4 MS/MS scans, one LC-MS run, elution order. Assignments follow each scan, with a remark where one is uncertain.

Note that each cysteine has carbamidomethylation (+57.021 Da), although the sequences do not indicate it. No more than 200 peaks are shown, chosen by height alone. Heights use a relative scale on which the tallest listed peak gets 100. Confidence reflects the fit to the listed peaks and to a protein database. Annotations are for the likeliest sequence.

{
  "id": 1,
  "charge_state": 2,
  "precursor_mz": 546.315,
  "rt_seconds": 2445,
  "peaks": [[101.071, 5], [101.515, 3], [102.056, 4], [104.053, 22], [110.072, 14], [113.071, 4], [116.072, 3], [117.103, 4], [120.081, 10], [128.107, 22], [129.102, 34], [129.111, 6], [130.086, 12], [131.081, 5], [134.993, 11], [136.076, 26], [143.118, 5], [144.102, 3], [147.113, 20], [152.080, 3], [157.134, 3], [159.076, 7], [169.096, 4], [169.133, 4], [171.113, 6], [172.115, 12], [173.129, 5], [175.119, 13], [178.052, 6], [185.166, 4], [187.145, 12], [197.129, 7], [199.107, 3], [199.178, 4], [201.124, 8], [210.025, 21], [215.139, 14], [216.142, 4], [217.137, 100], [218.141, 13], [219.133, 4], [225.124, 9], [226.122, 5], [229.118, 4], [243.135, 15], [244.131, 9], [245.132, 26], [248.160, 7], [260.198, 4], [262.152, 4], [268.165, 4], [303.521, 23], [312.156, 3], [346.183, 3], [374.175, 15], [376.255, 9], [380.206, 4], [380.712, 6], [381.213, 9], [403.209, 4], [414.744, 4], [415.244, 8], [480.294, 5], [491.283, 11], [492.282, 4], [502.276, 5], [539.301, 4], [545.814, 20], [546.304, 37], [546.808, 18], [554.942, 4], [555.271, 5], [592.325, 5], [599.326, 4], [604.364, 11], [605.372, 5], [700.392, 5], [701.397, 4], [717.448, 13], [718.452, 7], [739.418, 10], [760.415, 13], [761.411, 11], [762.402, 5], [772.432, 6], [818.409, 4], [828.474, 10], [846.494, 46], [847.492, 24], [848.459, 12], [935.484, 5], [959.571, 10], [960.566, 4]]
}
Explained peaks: Imm-E = 102.06; Imm-M = 104.05; y(1)-H2O+ = 129.10; y(1)-NH3+ = 130.09; y(1)+ = 147.11; int ID-CO = 201.12; int IE-CO = 215.14; int IE-CO iso1 = 216.14; a(2)+ = 217.14; a(2)+ iso1 = 218.14; int IE-H2O = 225.12; int ID = 229.12; int IE = 243.14; int DK = 244.13; b(2)+ = 245.13; y(2)+ = 248.16; a(3)+ = 346.18; b(3)+ = 374.18; y(3)+ = 376.26; y(7)-H2O++ = 414.74; y(7)-H2O++ iso1 = 415.24; y(8)++ = 480.29; y(4)+ = 491.28; y(4)+ iso1 = 492.28; p++ = 545.81; y(5)+ = 604.36; y(5)+ iso1 = 605.37; y(6)+ = 717.45; y(6)+ iso1 = 718.45; y(7)-H2O+ = 828.47; y(7)+ = 846.49; y(7)+ iso1 = 847.49; y(8)+ = 959.57; y(8)+ iso1 = 960.57
Call: MIELIDKTK at M+1
How sure: 99%
Modified residues: none
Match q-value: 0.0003
Neutral mass: 1090.615 Da (M+1 peak)

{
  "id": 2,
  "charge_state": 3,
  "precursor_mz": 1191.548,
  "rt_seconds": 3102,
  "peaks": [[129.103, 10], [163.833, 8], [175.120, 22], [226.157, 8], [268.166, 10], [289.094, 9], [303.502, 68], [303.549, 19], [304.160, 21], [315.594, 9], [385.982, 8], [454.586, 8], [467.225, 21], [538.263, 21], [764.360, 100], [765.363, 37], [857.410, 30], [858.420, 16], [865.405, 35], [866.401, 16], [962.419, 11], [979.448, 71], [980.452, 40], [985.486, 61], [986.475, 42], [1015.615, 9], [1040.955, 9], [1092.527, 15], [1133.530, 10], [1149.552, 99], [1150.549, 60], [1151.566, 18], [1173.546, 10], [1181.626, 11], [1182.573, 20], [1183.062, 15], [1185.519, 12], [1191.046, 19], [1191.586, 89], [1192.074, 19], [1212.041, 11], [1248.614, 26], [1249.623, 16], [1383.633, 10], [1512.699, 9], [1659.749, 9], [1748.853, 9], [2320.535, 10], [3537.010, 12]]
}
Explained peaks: y(1)+ = 175.12; b(2)+ = 226.16; int PVA = 268.17; int CQ = 289.09; y(2)+ = 304.16; y(3)+ = 467.23; y(4)+ = 538.26; y(6)+ = 764.36; y(6)+ iso1 = 765.36; b(8)+ = 857.41; b(8)+ iso1 = 858.42; y(7)+ = 865.41; y(8)-NH3+ = 962.42; y(8)+ = 979.45; y(8)+ iso1 = 980.45; b(9)+ = 985.49; y(9)+ = 1092.53; y(10)+ = 1149.55; y(10)+ iso1 = 1150.55; y(11)+ = 1248.61; y(11)+ iso1 = 1249.62; b(14)+ = 1512.70
Call: KPGNEMTVQPVAMEFCQSCQVGINTPEAYER at M+2
How sure: 80%
Neutral mass: 3571.622 Da (M+2 peak)

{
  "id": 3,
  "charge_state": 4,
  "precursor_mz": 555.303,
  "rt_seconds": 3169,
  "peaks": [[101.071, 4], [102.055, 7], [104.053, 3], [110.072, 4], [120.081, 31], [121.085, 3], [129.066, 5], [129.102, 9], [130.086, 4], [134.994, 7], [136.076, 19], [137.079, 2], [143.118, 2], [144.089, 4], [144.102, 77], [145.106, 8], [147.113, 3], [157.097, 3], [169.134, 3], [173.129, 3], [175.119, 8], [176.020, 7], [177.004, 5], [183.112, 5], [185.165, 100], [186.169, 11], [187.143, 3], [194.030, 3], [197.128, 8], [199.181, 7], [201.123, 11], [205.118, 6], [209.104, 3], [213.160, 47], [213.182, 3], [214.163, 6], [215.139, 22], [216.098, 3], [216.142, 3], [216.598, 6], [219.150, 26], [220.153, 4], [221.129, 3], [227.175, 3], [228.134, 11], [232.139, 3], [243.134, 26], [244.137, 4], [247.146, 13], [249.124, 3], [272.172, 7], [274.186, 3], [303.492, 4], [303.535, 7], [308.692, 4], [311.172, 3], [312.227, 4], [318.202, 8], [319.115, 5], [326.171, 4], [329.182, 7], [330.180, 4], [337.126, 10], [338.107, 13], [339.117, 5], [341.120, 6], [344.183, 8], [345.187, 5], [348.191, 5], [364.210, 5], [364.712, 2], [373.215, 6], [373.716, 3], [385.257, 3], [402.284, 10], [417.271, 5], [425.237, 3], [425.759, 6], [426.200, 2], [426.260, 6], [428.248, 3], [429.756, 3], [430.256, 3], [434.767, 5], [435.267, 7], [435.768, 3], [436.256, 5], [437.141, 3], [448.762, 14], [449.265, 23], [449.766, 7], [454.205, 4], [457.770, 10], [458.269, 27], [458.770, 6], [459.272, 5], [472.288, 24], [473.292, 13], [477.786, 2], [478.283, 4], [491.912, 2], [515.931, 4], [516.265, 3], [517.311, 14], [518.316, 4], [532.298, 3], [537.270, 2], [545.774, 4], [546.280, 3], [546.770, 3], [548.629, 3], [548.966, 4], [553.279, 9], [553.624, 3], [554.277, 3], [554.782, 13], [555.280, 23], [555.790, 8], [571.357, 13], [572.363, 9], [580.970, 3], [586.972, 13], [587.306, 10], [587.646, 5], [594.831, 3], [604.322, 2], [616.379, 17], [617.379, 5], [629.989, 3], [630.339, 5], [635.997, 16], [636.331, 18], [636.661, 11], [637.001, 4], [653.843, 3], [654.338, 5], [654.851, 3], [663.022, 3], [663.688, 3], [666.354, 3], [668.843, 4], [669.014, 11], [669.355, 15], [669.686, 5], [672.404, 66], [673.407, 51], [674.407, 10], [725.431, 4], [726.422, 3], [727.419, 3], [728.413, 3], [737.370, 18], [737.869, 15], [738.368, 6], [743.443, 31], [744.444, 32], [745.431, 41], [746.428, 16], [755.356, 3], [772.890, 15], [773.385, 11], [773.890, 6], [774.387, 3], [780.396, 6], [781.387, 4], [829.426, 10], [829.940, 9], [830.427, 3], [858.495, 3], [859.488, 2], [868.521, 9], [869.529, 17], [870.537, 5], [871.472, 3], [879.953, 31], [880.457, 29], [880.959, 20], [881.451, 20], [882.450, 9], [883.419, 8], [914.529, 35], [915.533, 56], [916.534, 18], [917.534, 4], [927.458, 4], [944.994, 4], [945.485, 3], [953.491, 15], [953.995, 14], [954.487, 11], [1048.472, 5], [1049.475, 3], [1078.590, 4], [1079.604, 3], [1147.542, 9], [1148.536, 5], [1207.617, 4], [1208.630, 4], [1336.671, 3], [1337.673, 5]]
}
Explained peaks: Imm-E = 102.06; Imm-H = 110.07; Imm-F = 120.08; Imm-F iso1 = 121.09; Imm-Y = 136.08; Imm-Y iso1 = 137.08; y(1)+ = 175.12; a(2)+ = 185.17; a(2)+ iso1 = 186.17; int TL-CO = 187.14; int TL-H2O = 197.13; int AH = 209.10; b(2)+ = 213.16; b(2)+ iso1 = 214.16; int TL = 215.14; int TL iso1 = 216.14; int VF-CO = 219.15; int VF-CO iso1 = 220.15; int FT-CO = 221.13; int IE = 243.13; int IE iso1 = 244.14; int VF = 247.15; int FT = 249.12; y(2)+ = 274.19; y(5)++ = 308.69; b(3)+ = 312.23; int VFT-H2O = 330.18; int VFT = 348.19; y(6)-H2O++ = 364.21; y(6)-H2O++ iso1 = 364.71; y(6)++ = 373.22; y(6)++ iso1 = 373.72; y(3)-NH3+ = 385.26; y(3)+ = 402.28; y(7)++ = 429.76; y(7)++ iso1 = 430.26; y(8)-H2O++ = 449.27; y(8)-H2O++ iso1 = 449.77; y(8)++ = 458.27; y(8)++ iso1 = 458.77; y(8)++ iso2 = 459.27; y(12)+++ = 491.91; y(4)+ = 517.31; y(4)+ iso1 = 518.32; y(15)+++ = 586.97; y(15)+++ iso1 = 587.31; y(15)+++ iso2 = 587.65; y(10)++ = 604.32; y(5)+ = 616.38; y(5)+ iso1 = 617.38; y(16)+++ = 636.00; y(16)+++ iso1 = 636.33; y(16)+++ iso2 = 636.66; y(16)+++ iso3 = 637.00; y(11)++ = 668.84; y(17)+++ = 669.01; y(17)+++ iso1 = 669.36; y(17)+++ iso2 = 669.69; y(12)++ = 737.37; y(12)++ iso1 = 737.87; y(12)++ iso2 = 738.37; y(6)+ = 745.43; y(6)+ iso1 = 746.43; y(13)++ = 772.89; y(13)++ iso1 = 773.39; y(13)++ iso2 = 773.89; y(13)++ iso3 = 774.39; y(14)++ = 829.43; y(7)+ = 858.50; y(15)++ = 879.95; y(15)++ iso1 = 880.46; y(15)++ iso2 = 880.96; y(8)+ = 915.53; y(8)+ iso1 = 916.53; y(8)+ iso2 = 917.53; y(16)++ = 953.49; y(16)++ iso1 = 954.00; y(9)+ = 1078.59; y(10)+ = 1207.62; y(10)+ iso1 = 1208.63; y(11)+ = 1336.67; y(11)+ iso1 = 1337.67
Call: VIVFTLAHEEYGIEVDKVR at M+1
How sure: 99%
Modified residues: none
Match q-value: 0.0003
Neutral mass: 2217.183 Da (M+1 peak)

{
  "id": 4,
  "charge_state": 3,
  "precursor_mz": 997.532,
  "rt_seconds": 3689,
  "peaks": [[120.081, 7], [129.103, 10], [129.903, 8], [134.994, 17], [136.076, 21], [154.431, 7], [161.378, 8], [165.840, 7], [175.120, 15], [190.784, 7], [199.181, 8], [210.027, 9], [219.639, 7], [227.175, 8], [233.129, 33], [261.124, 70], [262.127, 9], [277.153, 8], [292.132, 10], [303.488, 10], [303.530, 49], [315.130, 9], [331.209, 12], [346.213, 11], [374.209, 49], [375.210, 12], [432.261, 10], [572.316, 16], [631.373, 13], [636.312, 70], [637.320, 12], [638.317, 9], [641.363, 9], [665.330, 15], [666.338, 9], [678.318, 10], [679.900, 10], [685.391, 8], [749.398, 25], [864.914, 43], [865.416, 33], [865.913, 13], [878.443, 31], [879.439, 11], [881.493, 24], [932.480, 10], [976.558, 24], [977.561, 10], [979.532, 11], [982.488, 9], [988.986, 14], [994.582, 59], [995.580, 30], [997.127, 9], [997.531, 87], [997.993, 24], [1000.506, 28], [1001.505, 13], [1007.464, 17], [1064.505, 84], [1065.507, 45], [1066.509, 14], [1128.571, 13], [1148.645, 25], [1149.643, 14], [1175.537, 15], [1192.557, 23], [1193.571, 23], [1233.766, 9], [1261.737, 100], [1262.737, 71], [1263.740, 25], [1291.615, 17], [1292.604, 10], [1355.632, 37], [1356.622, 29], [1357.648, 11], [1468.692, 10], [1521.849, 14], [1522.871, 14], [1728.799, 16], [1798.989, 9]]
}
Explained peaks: Imm-Y = 136.08; y(1)+ = 175.12; a(2)+ = 199.18; b(2)+ = 227.18; int PY-CO = 233.13; int PY = 261.12; int PY iso1 = 262.13; int YI = 277.15; int YQ = 292.13; int QGE = 315.13; y(3)+ = 331.21; int IPY = 374.21; int IPY iso1 = 375.21; y(4)+ = 432.26; y(6)-CH4SO+ = 572.32; b(12)++ = 631.37; y(6)+ = 636.31; y(6)+ iso1 = 637.32; int PGIPYI = 641.36; int PYIYQ = 665.33; int PYIYQ iso1 = 666.34; y(12)++ = 678.32; b(13)++ = 679.90; y(7)+ = 749.40; y(15)++ = 864.91; y(15)++ iso1 = 865.42; y(15)++ iso2 = 865.91; y(8)+ = 878.44; y(8)+ iso1 = 879.44; b(8)+ = 881.49; b(9)-H2O+ = 976.56; b(9)-H2O+ iso1 = 977.56; b(9)+ = 994.58; b(9)+ iso1 = 995.58; y(10)-CH4SO+ = 1000.51; y(10)-CH4SO+ iso1 = 1001.51; y(10)+ = 1064.51; y(10)+ iso1 = 1065.51; y(10)+ iso2 = 1066.51; y(11)-CH4SO+ = 1128.57; b(11)+ = 1148.65; b(11)+ iso1 = 1149.64; y(11)-NH3+ = 1175.54; y(11)+ = 1192.56; y(11)+ iso1 = 1193.57; b(12)+ = 1261.74; b(12)+ iso1 = 1262.74; b(12)+ iso2 = 1263.74; y(12)+ = 1355.63; y(13)+ = 1468.69; b(14)+ = 1521.85; y(15)+ = 1728.80
Call: LLATMLHTLPGIPYIYQGEEIGM[Oxidation]TGVR at M+1
How sure: 99%
Modified residues: oxidation on M23
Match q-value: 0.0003
Neutral mass: 2989.574 Da (M+1 peak)

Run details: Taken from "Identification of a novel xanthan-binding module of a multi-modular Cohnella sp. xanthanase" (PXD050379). The origin of the sample is Cohnella sp. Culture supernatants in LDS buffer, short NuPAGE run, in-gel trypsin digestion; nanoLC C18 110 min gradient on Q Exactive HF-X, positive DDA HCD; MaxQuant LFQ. Enzyme used for proteolysis: trypsin. The technique used to fragment the peptides was HCD.